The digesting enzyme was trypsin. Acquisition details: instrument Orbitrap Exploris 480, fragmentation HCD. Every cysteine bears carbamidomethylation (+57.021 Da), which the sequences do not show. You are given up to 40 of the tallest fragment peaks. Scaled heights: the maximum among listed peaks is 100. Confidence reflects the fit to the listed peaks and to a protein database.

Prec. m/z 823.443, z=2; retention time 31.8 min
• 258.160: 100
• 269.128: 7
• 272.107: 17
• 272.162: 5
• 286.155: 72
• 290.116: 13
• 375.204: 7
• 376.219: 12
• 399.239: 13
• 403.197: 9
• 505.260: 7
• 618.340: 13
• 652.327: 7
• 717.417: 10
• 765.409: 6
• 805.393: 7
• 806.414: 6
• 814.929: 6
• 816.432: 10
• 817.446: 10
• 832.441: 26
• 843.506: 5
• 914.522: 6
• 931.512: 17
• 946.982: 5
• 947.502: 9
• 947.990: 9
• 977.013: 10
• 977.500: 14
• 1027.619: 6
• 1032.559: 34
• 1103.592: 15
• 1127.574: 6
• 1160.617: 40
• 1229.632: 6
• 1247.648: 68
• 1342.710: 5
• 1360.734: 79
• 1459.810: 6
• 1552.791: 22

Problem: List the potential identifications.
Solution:
#1 WVLSGATVDVLEGTAK	confident, 99%

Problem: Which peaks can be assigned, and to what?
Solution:
258.160	a2+
272.162	internal-ATV
286.155	b2+
376.219	y4+
399.239	b3+
505.260	y5+
618.340	y6+
717.417	y7+
814.929	prec-NH3++
832.441	y8+
931.512	y9+
1032.559	y10+
1103.592	y11+
1160.617	y12+
1229.632	y13-H2O+
1247.648	y13+
1360.734	y14+
1459.810	y15+
Apparently also in the isolation window: MSALLGNTKPGASLSFQLYQDVK, 3+, precursor 823.43. Ions: b3+ 290.116, y5+ 652.327, y6+ 765.409, y9+ 1127.574, y14+ 1552.791